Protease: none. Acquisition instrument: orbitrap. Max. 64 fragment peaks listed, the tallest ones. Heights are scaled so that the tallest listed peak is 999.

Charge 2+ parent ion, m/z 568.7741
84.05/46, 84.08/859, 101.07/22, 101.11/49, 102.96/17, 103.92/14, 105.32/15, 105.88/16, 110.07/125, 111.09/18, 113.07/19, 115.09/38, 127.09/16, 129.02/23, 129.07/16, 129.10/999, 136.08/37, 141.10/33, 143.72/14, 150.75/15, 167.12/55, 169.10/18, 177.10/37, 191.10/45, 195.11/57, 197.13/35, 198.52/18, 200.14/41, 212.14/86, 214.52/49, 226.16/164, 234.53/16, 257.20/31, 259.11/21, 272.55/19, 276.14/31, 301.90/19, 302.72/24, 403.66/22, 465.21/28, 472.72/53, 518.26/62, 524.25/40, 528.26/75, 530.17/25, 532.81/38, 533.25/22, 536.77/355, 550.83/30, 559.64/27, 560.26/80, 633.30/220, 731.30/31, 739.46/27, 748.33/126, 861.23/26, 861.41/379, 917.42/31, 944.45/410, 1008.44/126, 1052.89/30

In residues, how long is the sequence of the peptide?
10 amino acid residues.

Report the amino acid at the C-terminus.
A (alanine).

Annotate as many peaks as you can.
191.10 y2, 518.26 y5, 633.30 y6, 748.33 y7, 861.41 y8, 1008.44 y9, 276.14 b2, 524.25 b9^2, 731.30 y7-NH3, 944.45 y9-CH4SO, 212.14 b2-CH4SO, 259.11 b2-NH3, 465.21 b8-NH3^2, 101.11 a1, 536.77 prec-CH4SO^2, 560.26 prec-NH3^2, 84.08 imm. K-NH3

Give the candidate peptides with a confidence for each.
{"KM(+15.99)LDDRGNTA": "99%"}

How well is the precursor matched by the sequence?
Calc. m/z 568.7719, error +3.9 ppm.

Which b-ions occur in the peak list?
b2 and b9.

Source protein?
Arginine--tRNA ligase, cytoplasmic (RARS1, P54136), residues 522 to 531.

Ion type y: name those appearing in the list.
y2, y5, y6, y7, y8 and y9.